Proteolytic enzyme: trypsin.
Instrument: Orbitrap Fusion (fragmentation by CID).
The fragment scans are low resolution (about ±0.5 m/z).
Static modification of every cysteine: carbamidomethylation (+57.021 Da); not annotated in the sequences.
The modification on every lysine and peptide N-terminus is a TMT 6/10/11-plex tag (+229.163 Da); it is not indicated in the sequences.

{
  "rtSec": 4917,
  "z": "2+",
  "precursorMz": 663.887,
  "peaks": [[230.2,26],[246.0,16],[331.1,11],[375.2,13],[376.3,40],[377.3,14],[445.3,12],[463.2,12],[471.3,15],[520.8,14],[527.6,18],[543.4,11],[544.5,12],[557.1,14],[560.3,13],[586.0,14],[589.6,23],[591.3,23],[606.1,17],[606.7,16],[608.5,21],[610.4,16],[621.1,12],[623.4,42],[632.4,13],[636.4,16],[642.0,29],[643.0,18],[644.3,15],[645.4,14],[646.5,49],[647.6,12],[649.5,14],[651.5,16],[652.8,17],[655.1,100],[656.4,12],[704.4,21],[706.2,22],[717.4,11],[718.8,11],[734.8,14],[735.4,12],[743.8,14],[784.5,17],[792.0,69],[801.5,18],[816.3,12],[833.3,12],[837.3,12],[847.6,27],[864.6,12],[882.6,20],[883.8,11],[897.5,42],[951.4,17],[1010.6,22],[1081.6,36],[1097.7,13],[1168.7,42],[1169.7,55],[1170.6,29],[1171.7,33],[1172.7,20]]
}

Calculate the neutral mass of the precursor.
Multiplying (m/z − 1.00728) by 2 gives a neutral mass of 1325.759 Da.

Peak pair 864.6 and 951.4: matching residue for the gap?
For a gap of 86.8, the match is serine (S), with residue mass 87.0.

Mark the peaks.
b(1) (331.1), y(1) (376.3), y(1) iso1 (377.3), y(2)-H2O (445.3), y(2) (463.2), y(3) (591.3), b(3) (623.4), precursor-H2O^2 (655.1), y(4) (704.4), y(5) (833.3), b(5) (864.6), b(6) (951.4)

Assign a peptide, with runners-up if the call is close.
TYELQSK (confident)

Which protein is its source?
Trimethylguanosine synthase (TGS1, Q96RS0), residues 168 to 174.